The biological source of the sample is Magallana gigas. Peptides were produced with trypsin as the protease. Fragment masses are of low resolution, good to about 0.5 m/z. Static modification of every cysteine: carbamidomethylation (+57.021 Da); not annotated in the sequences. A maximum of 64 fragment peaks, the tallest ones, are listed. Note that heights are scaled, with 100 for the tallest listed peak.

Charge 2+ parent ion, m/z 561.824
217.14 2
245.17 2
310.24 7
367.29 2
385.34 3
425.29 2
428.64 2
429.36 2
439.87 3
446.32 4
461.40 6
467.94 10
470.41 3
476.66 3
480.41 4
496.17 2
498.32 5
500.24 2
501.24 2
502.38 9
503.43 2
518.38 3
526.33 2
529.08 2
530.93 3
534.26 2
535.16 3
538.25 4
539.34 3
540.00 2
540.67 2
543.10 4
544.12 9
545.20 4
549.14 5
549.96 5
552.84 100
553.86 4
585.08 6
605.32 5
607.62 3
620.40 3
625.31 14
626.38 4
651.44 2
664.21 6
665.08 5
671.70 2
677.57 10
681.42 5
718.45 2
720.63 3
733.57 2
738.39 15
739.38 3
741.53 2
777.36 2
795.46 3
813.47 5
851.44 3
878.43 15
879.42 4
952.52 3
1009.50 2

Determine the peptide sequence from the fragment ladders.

For precursor m/z 561.824 and charge 2+: neutral mass 1121.633 Da.

The y ions, taken from the C-terminus, build up from water plus a proton (19.018):
y2 310.24: +291.22 = maybe C(+57.02) + M, or K/Q + Y; order not shown
y3 425.29: +115.05 = D
y4 538.25: +112.96 = L/I
y5 625.31: +87.06 = S
y6 738.39: +113.08 = L/I
y7 851.44: +113.05 = L/I
y8 952.52: +101.08 = T
y9 1009.50: +56.98 = G
Remainder from the last y ion to MH+: 113.14 = L/I

b series, N-terminal residue first, counted from a proton (1.007):
b(n) 385.34: +384.33 = an open gap
b(n) 498.32: +112.98 = L/I
b(n) 813.47: +315.15 = maybe E + W; order not shown
Going from the last b ion to the whole peptide (MH+ minus water): 291.16 = maybe C(+57.02) + M, or K/Q + Y; order not shown

From these steps alone: LGTLLSLD<291.22>. I and L are not distinguished.

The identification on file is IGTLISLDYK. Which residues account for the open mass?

YK accounts for the 291.22 gap (calc. 291.158).
The peptide's calculated mass is 1121.633 Da.

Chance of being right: 0.99
Peak annotations: 310.24 [y2+] | 425.29 [y3+] | 538.25 [y4+] | 625.31 [y5+] | 738.39 [y6+] | 851.44 [y7+] | 952.52 [y8+] | 1009.50 [y9+] | 385.34 [b4+] | 498.32 [b5+] | 813.47 [b8+] | 467.94 [y8-H2O++] | 367.29 [b4-H2O+] | 480.41 [b5-H2O+] | 795.46 [b8-H2O+] | 552.84 [precursor-H2O++] | 626.38 [y5+ isotope] | 739.38 [y6+ isotope]